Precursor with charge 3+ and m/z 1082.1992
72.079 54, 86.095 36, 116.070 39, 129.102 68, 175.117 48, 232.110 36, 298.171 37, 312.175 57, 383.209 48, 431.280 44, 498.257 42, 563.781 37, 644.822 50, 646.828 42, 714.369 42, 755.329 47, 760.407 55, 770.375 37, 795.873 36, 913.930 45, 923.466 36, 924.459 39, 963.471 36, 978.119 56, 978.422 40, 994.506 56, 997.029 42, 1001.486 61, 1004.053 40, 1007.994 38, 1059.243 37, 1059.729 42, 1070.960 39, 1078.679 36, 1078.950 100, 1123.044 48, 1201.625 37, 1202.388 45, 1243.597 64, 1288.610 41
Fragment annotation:
72.079	imm. V
86.095	imm. L/I
175.117	y1
312.175	y2
383.209	y3
755.329	b6
760.407	y6
923.466	y7
994.506	y8
1001.486	b8
1243.597	b10
1288.610	y10
Top candidate: LPWDDQFVIEPLSDSTIYMAYYTIAHR
Conf.: 0.90
Modified residues: none; Formula: C151H218N34O44S; Error: +5.3 ppm; Backbone bonds with an ion: 10 of 26; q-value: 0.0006; Protein match: Leucine--tRNA ligase (leuS, I3R1P3); Residues: 514-540; Species: Haloferax mediterranei; Measured neutral mass: 3243.576 Da; Order taken from the database: L1-Q6, F7-V8, I9-E10, P11-I17, Y18-M19, Y22-I24

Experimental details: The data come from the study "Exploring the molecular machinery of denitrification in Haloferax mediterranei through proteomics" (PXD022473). Sample origin: Haloferax mediterranei ATCC 33500. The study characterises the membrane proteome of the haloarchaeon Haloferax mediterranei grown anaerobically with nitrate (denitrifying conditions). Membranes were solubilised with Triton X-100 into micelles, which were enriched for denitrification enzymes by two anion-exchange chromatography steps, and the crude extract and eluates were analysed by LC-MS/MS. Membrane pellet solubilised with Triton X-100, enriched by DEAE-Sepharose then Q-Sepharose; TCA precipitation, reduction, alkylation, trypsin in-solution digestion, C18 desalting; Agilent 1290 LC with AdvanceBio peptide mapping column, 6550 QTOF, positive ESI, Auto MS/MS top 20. The sample: strain: R-4 (ATCC 33500); material: membrane fraction (detergent micelles); genotype: wild type; treatment: anaerobic with 50 mM nitrate (denitrifying); time: 6 days anaerobic incubation; medium: 20% salt water with 0.5% yeast extract; extract: Triton X-100 solubilised membrane proteins; method: reversed-phase peptide LC, positive ESI QTOF, Auto MS/MS. The digestion used trypsin. Fragmentation used: CID.